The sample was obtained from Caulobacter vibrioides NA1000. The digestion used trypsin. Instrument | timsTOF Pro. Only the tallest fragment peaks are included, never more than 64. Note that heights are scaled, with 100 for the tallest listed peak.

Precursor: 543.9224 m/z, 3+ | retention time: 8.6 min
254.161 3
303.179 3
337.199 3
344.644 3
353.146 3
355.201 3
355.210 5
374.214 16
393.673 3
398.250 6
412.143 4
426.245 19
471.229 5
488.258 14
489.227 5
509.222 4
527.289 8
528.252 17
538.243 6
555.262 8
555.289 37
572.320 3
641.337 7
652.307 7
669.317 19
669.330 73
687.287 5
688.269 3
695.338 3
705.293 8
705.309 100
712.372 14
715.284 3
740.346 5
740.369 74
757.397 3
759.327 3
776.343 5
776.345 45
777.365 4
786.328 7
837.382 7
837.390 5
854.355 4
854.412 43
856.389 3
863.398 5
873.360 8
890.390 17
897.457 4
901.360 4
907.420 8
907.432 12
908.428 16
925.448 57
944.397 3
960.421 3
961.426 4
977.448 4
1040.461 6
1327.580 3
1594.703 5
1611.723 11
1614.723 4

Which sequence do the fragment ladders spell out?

Neutral precursor mass: 1628.745 Da, from m/z 543.9224 at charge 3+.

y ions: C-terminus first, starting mass water plus a proton (19.018):
y2 303.179: +284.161 = a gap that could be Q + R
y3 374.214: +71.035 = A
y4 488.258: +114.044 = N
y6 705.309: +217.051 = a gap that could be C(+57.02) + G
y7 776.345: +71.036 = A
y8 890.390: +114.045 = N
y9 961.426: +71.036 = A
Delta mass, final y ion to intact peptide (MH+): 668.33 = an unresolved gap

b series from the N-terminal end, starting value H+ (1.007):
b2 254.161: +253.154 = a gap that could be P + R
b3 355.210: +101.049 = T
b4 426.245: +71.035 = A
b5 555.289: +129.044 = E
b6 669.330: +114.041 = N
b7 740.369: +71.039 = A
b8 854.412: +114.043 = N
b9 925.448: +71.036 = A
b? 1327.580: +402.132 = an unresolved gap
Step from the last b ion to MH+ less water: 284.16 = a gap that could be Q + R

Putting the steps together: {253.154}TAENANA{217.051}NA{284.161}. This is not a full sequence.

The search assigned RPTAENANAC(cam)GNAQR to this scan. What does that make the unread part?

The gap of 253.154 is RP, calculated 253.154.
The gap of 217.051 is C(cam)G, calculated 217.052.
The gap of 284.161 is QR, calculated 284.160.
Total: 1628.744 Da calculated, 1628.745 Da from the precursor.

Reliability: very high, 99%
Ion assignments: y6 (705.309) | b7 (740.369) | b6 (669.330) | b9 (925.448) | y7 (776.345) | b8 (854.412) | b5 (555.289) | b4 (426.245) | y8 (890.390) | y5-NH3 (528.252) | b9-NH3 (908.428) | y3 (374.214) | y4 (488.258) | a7 (712.372) | b9-H2O (907.432) | y8-NH3 (873.360) | b6-NH3 (652.307) | b8-NH3 (837.382) | a6 (641.337) | y10++ (538.243) | a4 (398.250) | b3 (355.210) | y4-NH3 (471.229) | y9 (961.426) | a9 (897.457) | y6-NH3++ (344.644) | b2 (254.161) | b13 (1327.580) | y2 (303.179) | y9-NH3 (944.397) | b3-H2O (337.199) | y7-NH3 (759.327)